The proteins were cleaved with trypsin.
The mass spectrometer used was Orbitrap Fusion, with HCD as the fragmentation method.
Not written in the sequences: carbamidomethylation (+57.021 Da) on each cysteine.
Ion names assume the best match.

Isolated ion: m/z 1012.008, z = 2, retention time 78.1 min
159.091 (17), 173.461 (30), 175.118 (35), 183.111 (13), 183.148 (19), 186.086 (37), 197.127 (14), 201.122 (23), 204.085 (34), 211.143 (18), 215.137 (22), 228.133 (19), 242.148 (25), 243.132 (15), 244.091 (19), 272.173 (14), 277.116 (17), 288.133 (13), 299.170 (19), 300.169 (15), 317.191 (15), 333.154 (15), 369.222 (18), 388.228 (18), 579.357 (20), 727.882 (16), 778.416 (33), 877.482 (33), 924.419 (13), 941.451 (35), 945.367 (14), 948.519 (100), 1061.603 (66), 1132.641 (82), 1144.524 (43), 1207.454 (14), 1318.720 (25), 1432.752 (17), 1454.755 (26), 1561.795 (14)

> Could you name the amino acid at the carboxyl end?
Arginine (R)

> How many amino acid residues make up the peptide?
Residues: 18.

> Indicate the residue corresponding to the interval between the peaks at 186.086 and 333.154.
The gap is 147.068, which matches phenylalanine (F), residue mass 147.068.

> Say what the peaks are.
175.118 -> y1, 317.191 -> y3, 388.228 -> y4, 778.416 -> y7, 877.482 -> y8, 948.519 -> y9, 1061.603 -> y10, 1132.641 -> y11, 1318.720 -> y12, 1432.752 -> y13, 1561.795 -> y14, 186.086 -> b2, 333.154 -> b3, 945.367 -> b8-NH3, 244.091 -> int(EN), 277.116 -> int(FE), 159.091 -> W immonium

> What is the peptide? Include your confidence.
ANFEENWAIAVNYLAAAR
Confidence: 99%

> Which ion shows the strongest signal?
The ion at m/z 948.519 is y9, corresponding to the last 9 residues (AVNYLAAAR), charge 1+.

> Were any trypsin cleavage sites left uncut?
Zero missed sites.

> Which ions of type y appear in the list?
y1, y3, y4, y7, y8, y9, y10, y11, y12, y13 and y14.